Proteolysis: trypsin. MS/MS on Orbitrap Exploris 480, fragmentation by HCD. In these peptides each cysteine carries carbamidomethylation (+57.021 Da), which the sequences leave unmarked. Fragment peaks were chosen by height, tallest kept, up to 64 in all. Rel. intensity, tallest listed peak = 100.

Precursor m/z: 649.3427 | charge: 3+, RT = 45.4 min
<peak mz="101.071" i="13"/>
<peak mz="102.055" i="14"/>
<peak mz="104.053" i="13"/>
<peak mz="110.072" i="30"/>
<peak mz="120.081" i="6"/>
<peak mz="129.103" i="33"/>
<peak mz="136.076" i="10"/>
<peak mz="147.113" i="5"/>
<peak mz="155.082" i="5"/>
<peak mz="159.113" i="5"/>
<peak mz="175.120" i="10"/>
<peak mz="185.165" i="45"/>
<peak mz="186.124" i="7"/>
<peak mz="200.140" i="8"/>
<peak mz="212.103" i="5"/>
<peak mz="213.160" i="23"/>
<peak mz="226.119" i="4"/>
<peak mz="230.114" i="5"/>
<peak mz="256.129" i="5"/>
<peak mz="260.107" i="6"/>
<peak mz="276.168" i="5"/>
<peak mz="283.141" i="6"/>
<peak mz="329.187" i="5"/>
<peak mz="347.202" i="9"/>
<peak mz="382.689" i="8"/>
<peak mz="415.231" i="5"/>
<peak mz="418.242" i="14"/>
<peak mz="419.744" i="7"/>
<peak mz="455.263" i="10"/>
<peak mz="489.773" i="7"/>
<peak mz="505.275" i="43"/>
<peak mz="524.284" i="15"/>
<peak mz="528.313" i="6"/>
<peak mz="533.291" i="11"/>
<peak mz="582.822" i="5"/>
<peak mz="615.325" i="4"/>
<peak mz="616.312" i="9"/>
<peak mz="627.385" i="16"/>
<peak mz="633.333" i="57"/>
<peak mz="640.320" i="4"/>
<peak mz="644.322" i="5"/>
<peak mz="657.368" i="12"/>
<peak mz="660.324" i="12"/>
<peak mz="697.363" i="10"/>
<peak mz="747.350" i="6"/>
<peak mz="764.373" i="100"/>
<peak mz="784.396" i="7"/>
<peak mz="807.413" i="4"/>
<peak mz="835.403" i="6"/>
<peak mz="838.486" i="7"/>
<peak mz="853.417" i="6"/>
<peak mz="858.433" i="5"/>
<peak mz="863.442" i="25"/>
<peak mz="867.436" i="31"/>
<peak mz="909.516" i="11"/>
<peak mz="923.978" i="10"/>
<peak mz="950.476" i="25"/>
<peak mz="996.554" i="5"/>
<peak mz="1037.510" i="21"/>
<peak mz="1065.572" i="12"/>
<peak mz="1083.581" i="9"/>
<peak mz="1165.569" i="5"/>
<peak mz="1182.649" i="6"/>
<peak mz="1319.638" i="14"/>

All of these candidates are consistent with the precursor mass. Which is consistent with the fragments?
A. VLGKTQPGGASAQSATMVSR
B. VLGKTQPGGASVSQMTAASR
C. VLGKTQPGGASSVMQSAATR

C
Counting the matched b and y ions gives 15 for A, 20 for B and 25 for C.

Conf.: very strong
Fragment annotation: 101.071 [imm. Q] | 104.053 [imm. M] | 155.082 [int. PG] | 175.120 [y1] | 185.165 [a2] | 186.124 [int. GK] | 212.103 [int. PGG] | 213.160 [b2] | 226.119 [int. QP] | 230.114 [int. TQ] | 260.107 [int. MQ] | 276.168 [y2] | 283.141 [int. QPG] | 347.202 [y3] | 382.689 [y7++] | 415.231 [int. GKTQ] | 418.242 [y4] | 419.744 [b9++] | 455.263 [b10++] | 489.773 [b11-H2O++] | 505.275 [y5] | 533.291 [b12-H2O++] | 582.822 [b13-H2O++] | 615.325 [y6-H2O] | 616.312 [y6-NH3] | 627.385 [b6] | 633.333 [y6] | 660.324 [y14++] | 747.350 [y7-NH3] | 764.373 [y7] | 838.486 [b9] | 858.433 [y18-H2O++] | 863.442 [y8] | 867.436 [y18++] | 909.516 [b10] | 923.978 [y19++] | 950.476 [y9] | 996.554 [b11] | 1037.510 [y10] | 1065.572 [b12-H2O] | 1083.581 [b12] | 1165.569 [y12] | 1182.649 [b13] | 1319.638 [y14]